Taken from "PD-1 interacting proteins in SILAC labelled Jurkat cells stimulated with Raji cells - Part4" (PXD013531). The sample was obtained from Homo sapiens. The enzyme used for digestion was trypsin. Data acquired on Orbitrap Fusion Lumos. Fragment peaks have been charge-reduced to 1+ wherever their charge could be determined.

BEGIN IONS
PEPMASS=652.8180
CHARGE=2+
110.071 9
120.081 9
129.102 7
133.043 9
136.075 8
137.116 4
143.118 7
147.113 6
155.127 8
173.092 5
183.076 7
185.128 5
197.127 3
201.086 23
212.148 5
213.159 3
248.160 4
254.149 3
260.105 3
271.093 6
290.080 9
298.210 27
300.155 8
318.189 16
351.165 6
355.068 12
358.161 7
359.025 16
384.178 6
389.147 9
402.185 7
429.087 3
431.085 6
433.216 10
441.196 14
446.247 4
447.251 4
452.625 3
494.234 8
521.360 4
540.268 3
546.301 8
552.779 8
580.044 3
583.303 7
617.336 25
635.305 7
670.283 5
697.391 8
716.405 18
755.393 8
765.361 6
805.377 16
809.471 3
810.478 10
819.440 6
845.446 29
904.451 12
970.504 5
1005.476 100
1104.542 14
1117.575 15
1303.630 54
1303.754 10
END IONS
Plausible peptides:
- EAVC(cam)EVALDYK(+8) (99%)
Mods: carbamidomethylation on C4 and a heavy SILAC label on K11 | Formula: C50[13C]6H89N11[15N]2O20S | Error: +0.4 ppm | Matched intensity: 49% | Bonds covered: 9 of 10 | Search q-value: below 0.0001 | Source protein: Spectrin beta chain, non-erythrocytic 1 (SPTBN1, Q01082) | Measured neutral mass: 1303.621 Da | Order not fixed by the main ion series: E1-A2
Interpreted peaks: 133.043 is imm(C(cam)) | 136.075 is imm(Y) | 137.116 is y1-H2O | 155.127 is y1 | 173.092 is a2 | 183.076 is b2-H2O | 185.128 is int(AL) | 201.086 is b2 | 260.105 is int(VC(cam)) | 290.080 is int(C(cam)E) | 300.155 is b3 | 318.189 is y2 | 389.147 is int(VC(cam)E) | 433.216 is y3 | 494.234 is y8-H2O++ | 546.301 is y4 | 552.779 is y9++ | 617.336 is y5 | 670.283 is b6-H2O | 716.405 is y6 | 845.446 is y7 | 1005.476 is y8 | 1104.542 is y9